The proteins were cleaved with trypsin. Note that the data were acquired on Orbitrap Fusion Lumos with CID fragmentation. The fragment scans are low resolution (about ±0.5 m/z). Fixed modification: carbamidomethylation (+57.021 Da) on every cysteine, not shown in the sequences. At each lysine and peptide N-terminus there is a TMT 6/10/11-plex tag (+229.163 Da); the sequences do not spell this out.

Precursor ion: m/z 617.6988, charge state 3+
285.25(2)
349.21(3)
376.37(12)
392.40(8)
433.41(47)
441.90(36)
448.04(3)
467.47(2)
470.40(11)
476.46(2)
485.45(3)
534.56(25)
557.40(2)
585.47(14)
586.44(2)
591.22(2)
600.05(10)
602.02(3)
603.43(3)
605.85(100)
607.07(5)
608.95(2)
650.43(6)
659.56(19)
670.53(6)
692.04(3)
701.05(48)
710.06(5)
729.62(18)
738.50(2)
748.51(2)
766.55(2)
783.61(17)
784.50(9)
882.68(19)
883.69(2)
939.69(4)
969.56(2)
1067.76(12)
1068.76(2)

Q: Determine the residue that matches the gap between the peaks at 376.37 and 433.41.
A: Peak-to-peak difference 57.04; matches glycine (G), residue mass 57.02.

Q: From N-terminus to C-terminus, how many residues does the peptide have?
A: It has 13 residues.

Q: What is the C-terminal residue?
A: That is lysine (K).

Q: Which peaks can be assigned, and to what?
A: {"376.37": "y(1)+ +K", "433.41": "y(2)+ +G", "784.50": "y(5)+ +YST", "969.56": "y(7)+ +GQ", "485.45": "y(7)++", "557.40": "b(3)+ +PMV", "670.53": "b(4)+ +L", "783.61": "b(5)+ +L", "392.40": "b(5)++", "882.68": "b(6)+ +V", "441.90": "b(6)++", "939.69": "b(7)+ +G", "470.40": "b(7)++", "1067.76": "b(8)+ +Q", "659.56": "b(10)++ +YS", "710.06": "b(11)++ +T", "738.50": "b(12)++ +G", "603.43": "y(4)-H2O+", "766.55": "y(5)-H2O+", "448.04": "y(6)-H2O++", "476.46": "y(7)-H2O++", "650.43": "b(10)-H2O++", "701.05": "b(11)-H2O++", "729.62": "b(12)-H2O++", "534.56": "b(8)++ or y(3)+", "883.69": "b(6)+ M+1"}

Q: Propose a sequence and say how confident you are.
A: PMVLLVGQYSTGK - very strong

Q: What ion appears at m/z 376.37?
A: Ion: y(1)+. m/z: 376.37. Corresponds to the last residue (K), charge 1+.

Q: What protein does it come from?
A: EH domain-containing protein 3 (EHD3, Q9NZN3), residues 59 to 71; it is shared, with other genes numbering 1.